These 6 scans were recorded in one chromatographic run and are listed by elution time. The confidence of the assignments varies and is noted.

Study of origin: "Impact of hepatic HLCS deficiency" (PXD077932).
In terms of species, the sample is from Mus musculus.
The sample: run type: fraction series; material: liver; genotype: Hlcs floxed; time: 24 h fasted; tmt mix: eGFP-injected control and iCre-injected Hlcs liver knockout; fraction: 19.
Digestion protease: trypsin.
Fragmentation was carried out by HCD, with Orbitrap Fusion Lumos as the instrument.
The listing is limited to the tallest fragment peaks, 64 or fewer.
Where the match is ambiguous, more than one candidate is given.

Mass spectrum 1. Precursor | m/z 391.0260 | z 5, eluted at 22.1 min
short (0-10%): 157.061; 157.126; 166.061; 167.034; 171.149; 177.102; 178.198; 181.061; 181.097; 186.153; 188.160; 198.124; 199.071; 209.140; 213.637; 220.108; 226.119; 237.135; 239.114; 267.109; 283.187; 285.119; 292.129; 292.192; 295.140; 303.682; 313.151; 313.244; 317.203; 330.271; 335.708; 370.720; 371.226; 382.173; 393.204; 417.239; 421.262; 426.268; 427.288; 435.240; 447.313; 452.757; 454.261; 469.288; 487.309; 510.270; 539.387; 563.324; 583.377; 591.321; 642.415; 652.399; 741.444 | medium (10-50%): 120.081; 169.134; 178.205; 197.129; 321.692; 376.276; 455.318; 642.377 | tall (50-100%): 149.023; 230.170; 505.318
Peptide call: K(+229.16)PQSSEQPVVHEK(+229.16) - 0.95
Matched intensity: 51%
Bonds covered: 8 of 12
Taxon: Mus musculus
What each peak is:
* 230.170 = cleaved tag
* 505.318 = y2
* 321.692 = y3++
* 376.276 = y1
* 455.318 = b2
* 642.377 = y3
* 583.377 = b3
* 330.271 = a1
* 371.226 = y4++
* 741.444 = y4
* 487.309 = y2-H2O
* 469.288 = y6++
* 313.151 = PQS internal
* 292.192 = b3++
* 335.708 = b4++
* 295.140 = PQS-H2O internal
* 283.187 = b3-H2O++
* 652.399 = b4-H2O

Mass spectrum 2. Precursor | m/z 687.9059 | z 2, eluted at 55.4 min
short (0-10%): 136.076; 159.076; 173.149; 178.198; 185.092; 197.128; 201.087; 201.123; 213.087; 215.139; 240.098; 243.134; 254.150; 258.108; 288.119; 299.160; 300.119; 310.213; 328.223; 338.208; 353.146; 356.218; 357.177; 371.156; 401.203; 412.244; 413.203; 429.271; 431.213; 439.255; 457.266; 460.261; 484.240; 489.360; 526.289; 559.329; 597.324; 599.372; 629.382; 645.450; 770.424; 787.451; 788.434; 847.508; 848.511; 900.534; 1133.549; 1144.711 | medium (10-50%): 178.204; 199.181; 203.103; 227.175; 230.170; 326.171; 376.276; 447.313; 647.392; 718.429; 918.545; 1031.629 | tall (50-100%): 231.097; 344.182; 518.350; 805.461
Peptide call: TELLLSAEAAK(+229.16) - 0.99
Matched intensity: 87%
Bonds covered: 9 of 10
Taxon: Mus musculus
What each peak is:
* 805.461 = y6
* 231.097 = b2
* 344.182 = b3
* 518.350 = y3
* 376.276 = y1
* 918.545 = y7
* 718.429 = y5
* 447.313 = y2
* 647.392 = y4
* 230.170 = cleaved tag
* 203.103 = a2
* 227.175 = LL internal
* 326.171 = b3-H2O
* 199.181 = LL-CO internal
* 1031.629 = y8
* 457.266 = b4
* 629.382 = y4-H2O
* 243.134 = EL internal
* 439.255 = b4-H2O
* 787.451 = y6-H2O
* 900.534 = y7-H2O
* 429.271 = a4
* 215.139 = EL-CO internal
* 356.218 = ELL internal
* 201.087 = AE internal
* 788.434 = y6-NH3
* 288.119 = SAE internal
* 201.123 = LS internal
* 1144.711 = y9
* 213.087 = b2-H2O
* 159.076 = SA internal
* 338.208 = ELL-H2O internal
* 401.203 = LSAE internal

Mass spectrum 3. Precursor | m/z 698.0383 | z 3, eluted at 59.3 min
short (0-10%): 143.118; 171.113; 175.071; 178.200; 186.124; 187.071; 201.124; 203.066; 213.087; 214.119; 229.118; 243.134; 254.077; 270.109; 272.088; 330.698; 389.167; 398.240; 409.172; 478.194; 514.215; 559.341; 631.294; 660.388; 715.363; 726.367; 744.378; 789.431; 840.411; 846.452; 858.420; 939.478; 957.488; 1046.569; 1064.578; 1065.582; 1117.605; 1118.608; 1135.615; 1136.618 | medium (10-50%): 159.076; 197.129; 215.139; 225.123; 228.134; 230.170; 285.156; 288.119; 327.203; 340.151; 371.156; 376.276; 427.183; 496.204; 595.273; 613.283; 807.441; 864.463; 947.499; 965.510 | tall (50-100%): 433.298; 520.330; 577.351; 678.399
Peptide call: EIDSSVLNVAVTGETGSGK(+229.16) - 0.99
Matched intensity: 89%
Bonds covered: 14 of 18
Taxon: Mus musculus
What each peak is:
* 577.351 = y4
* 433.298 = y2
* 678.399 = y5
* 520.330 = y3
* 215.139 = a2
* 864.463 = y7
* 965.510 = y8
* 376.276 = y1
* 230.170 = cleaved tag
* 340.151 = b3-H2O
* 159.076 = TG internal
* 228.134 = LN internal
* 613.283 = b6-H2O
* 947.499 = y8-H2O
* 288.119 = TGE internal
* 225.123 = b2-H2O
* 427.183 = b4-H2O
* 807.441 = y6
* 327.203 = VLN internal
* 285.156 = NVA internal
* 214.119 = NV internal
* 846.452 = y7-H2O
* 187.071 = GE internal
* 1065.582 = y9 isotope
* 514.215 = b5-H2O
* 1064.578 = y9
* 858.420 = b8
* 939.478 = b9-H2O
* 389.167 = DSSV internal
* 631.294 = b6
* 660.388 = y5-H2O
* 559.341 = y4-H2O
* 270.109 = TGE-H2O internal
* 726.367 = b7-H2O
* 1136.618 = y10 isotope
* 171.113 = VA internal
* 243.134 = b2
* 1135.615 = y10
* 789.431 = y6-H2O
* 957.488 = b9
* 186.124 = NV-CO internal
* 398.240 = LNVA internal
* 744.378 = b7
* 1118.608 = y10-H2O isotope
* 1046.569 = y9-H2O
* 143.118 = VA-CO internal
* 175.071 = SS internal
* 330.698 = y5-H2O++
* 229.118 = ID internal
* 1117.605 = y10-H2O
* 201.124 = VT internal
* 203.066 = DS internal
* 840.411 = b8-H2O

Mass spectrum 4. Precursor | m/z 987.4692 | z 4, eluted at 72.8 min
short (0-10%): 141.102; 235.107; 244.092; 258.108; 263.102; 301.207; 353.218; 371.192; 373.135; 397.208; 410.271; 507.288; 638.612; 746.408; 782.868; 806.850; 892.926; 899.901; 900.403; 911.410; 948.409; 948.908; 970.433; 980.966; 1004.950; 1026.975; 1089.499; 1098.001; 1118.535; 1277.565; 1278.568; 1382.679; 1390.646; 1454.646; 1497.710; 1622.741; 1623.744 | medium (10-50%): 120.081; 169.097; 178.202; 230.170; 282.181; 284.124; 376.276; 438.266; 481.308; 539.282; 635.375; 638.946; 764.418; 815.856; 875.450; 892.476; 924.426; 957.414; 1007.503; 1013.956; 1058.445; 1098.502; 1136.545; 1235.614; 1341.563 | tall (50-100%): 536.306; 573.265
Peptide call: not identified

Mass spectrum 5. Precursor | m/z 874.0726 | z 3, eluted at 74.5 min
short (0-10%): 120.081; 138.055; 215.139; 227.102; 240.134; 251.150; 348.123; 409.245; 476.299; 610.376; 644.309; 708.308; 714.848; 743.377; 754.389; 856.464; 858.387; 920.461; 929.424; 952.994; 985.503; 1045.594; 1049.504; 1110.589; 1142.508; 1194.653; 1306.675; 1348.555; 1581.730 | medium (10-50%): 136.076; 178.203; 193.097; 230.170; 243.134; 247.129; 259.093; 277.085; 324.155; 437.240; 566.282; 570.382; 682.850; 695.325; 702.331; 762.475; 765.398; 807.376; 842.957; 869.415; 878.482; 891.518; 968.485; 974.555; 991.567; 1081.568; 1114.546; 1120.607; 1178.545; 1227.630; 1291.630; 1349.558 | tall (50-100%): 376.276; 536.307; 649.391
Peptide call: GYGDSSSPPEIEEYAM(+15.99)ELLC(+57.02)K(+229.16) - 0.90
Matched intensity: 45%
Bonds covered: 7 of 20
Taxon: Mus musculus
What each peak is:
* 536.307 = y2
* 649.391 = y3
* 376.276 = y1
* 136.076 = immonium Y
* 230.170 = cleaved tag
* 1114.546 = y17++
* 762.475 = y4
* 695.325 = PPEIEE internal
* 891.518 = y5
* 324.155 = PPE internal
* 437.240 = PPEI internal
* 1349.558 = b13 isotope
* 974.555 = y6-CH4SO
* 566.282 = PPEIE internal
* 193.097 = a2
* 348.123 = AM(+15.99)E internal
* 1045.594 = y7-CH4SO
* 1348.555 = b13

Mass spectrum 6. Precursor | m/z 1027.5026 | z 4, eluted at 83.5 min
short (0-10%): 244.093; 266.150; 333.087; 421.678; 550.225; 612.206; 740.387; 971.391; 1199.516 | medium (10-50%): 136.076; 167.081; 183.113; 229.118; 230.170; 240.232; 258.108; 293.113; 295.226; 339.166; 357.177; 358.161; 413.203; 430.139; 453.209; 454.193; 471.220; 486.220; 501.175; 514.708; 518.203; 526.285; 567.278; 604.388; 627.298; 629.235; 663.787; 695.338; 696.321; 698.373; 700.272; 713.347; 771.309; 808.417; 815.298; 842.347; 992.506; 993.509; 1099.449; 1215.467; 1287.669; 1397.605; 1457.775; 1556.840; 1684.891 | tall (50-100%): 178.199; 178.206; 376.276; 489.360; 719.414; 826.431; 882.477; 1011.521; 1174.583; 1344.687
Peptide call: QVQDLELPSVEVDPC(+57.02)GDAQAAAEGAVLGLYEYDDLK(+229.16) - 0.90
Matched intensity: 71%
Bonds covered: 15 of 35
Taxon: Mus musculus
What each peak is:
* 1174.583 = y7
* 489.360 = y2
* 882.477 = y5
* 376.276 = y1
* 1011.521 = y6
* 1344.687 = y9
* 719.414 = y4
* 826.431 = b7
* 604.388 = y3
* 713.347 = b6
* 1457.775 = y10
* 627.298 = PSVEVD internal
* 454.193 = b4-NH3
* 430.139 = DPC(+57.02)G internal
* 629.235 = PC(+57.02)GDAQ internal
* 136.076 = immonium Y
* 339.166 = b3-NH3
* 230.170 = cleaved tag
* 695.338 = b6-H2O
* 808.417 = b7-H2O
* 1287.669 = y8
* 501.175 = PC(+57.02)GDA internal
* 993.509 = y6-H2O
* 413.203 = PSVE internal
* 992.506 = b9-H2O
* 293.113 = YE internal
* 453.209 = b4-H2O
* 486.220 = QDLE internal
* 567.278 = b5-NH3
* 1556.840 = y11
* 696.321 = b6-NH3
* 229.118 = DL internal
* 471.220 = b4
* 358.161 = DLE internal
* 1684.891 = y13
* 258.108 = AEG internal
* 357.177 = QDL internal
* 244.093 = QD internal
* 333.087 = C(+57.02)GD internal